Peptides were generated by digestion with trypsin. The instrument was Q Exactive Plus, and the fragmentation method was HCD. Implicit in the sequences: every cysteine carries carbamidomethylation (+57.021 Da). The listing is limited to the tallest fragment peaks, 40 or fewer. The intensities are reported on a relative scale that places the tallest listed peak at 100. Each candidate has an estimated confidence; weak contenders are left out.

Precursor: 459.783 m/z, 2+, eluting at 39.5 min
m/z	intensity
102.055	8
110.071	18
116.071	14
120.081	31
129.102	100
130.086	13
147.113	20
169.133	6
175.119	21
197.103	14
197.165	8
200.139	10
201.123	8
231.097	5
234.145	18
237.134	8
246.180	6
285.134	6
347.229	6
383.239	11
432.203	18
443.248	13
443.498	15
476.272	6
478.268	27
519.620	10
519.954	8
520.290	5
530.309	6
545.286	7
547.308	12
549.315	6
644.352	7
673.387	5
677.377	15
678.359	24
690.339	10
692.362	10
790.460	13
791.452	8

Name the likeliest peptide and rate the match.
KLFFHVK
Confidence: very high

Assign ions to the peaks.
y1-H2O at 129.102, immonium F at 120.081, y1 at 147.113, immonium H at 110.071, int(FFH) at 432.203, y5 at 677.377, y1-NH3 at 130.086, y6 at 790.460, y3 at 383.239, int(LFFH) at 545.286, y4 at 530.309, y2 at 246.180, b5 at 673.387

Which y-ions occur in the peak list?
y1, y2, y3, y4, y5 and y6.